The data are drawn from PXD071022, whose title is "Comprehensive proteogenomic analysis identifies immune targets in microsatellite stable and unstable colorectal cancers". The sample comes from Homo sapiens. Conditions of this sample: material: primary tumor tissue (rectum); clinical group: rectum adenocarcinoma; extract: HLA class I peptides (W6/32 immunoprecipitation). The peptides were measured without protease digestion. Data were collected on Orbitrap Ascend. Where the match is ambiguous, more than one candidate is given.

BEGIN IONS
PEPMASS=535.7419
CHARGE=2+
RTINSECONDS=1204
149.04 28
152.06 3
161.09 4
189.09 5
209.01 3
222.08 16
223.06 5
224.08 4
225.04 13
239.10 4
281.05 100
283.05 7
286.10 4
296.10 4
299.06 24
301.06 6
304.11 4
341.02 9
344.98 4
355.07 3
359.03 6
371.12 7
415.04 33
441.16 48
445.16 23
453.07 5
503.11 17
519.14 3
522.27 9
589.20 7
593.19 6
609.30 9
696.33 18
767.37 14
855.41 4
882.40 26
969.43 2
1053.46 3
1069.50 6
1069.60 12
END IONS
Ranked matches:
1. TSDASSPRSY, almost certain, 99%
Modifications: none
Formula: C43H67N13O19
Calculated mass: 1069.4676 Da
Precursor mass error: +1.5 ppm
Bond coverage: 6 of 9
Source protein: WW domain-containing adapter protein with coiled-coil (WAC, Q9BTA9)
Organism: Homo sapiens
Measured neutral mass: 1069.469 Da
Order taken from the database: P7-Y10
Peak identities:
161.09 a2
189.09 b2
286.10 b3-H2O
304.11 b3
522.27 y4
609.30 y5
696.33 y6
767.37 y7
882.40 y8
969.43 y9